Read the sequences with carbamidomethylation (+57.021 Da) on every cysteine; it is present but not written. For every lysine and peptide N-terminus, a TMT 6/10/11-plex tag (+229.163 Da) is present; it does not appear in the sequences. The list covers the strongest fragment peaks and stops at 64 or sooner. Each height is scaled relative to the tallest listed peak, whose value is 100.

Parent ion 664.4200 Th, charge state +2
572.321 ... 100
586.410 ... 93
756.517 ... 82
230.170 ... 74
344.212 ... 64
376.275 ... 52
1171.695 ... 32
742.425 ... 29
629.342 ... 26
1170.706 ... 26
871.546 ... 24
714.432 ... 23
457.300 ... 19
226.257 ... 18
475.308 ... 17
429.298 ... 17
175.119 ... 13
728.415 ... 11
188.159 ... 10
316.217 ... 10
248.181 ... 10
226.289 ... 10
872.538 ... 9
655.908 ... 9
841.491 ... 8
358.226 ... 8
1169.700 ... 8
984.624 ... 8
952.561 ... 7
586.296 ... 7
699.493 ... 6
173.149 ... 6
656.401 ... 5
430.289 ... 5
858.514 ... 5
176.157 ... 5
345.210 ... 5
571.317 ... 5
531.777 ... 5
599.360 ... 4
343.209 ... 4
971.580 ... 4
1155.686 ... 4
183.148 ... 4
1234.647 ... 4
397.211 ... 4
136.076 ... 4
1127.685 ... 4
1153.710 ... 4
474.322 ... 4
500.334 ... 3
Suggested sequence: NLN(+0.98)GLPIK (confident)
Mods: deamidation on N3 | Formula: C55[13C]8H108N12[15N]2O16 | Matched intensity: 70% | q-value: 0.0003 | Measured neutral mass: 1326.825 Da | Stretches of unproven order: P6-I7
What each peak is:
572.321 ... 100 b3
586.410 ... 93 y3
756.517 ... 82 y5
230.170 ... 74 intact tag
344.212 ... 64 b1
376.275 ... 52 y1
1171.695 ... 32 ?
742.425 ... 29 b5
629.342 ... 26 b4
1170.706 ... 26 ?
871.546 ... 24 y6
714.432 ... 23 a5
457.300 ... 19 b2
226.257 ... 18 ?
475.308 ... 17 ?
429.298 ... 17 a2
175.119 ... 13 ?
728.415 ... 11 ?
188.159 ... 10 ?
316.217 ... 10 a1
248.181 ... 10 ?
226.289 ... 10 ?
872.538 ... 9 ?
655.908 ... 9 prec-NH3++
841.491 ... 8 ?
358.226 ... 8 ?
1169.700 ... 8 ?
984.624 ... 8 y7
952.561 ... 7 b7
586.296 ... 7 ?
699.493 ... 6 y4
173.149 ... 6 ?
656.401 ... 5 ?
430.289 ... 5 ?
858.514 ... 5 ?
176.157 ... 5 ?
345.210 ... 5 ?
571.317 ... 5 ?
531.777 ... 5 ?
599.360 ... 4 ?
343.209 ... 4 ?
971.580 ... 4 ?
1155.686 ... 4 ?
183.148 ... 4 ?
1234.647 ... 4 ?
397.211 ... 4 ?
136.076 ... 4 ?
1127.685 ... 4 ?
1153.710 ... 4 ?
474.322 ... 4 ?
500.334 ... 3 ?

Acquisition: The sample derives from Homo sapiens. Conditions of this sample: strain: SaOS-2; material: osteosarcoma cells; tmt mix: MST4 overexpression and empty vector control, three replicates each. enzyme=trypsin. Measured on Orbitrap Fusion (HCD).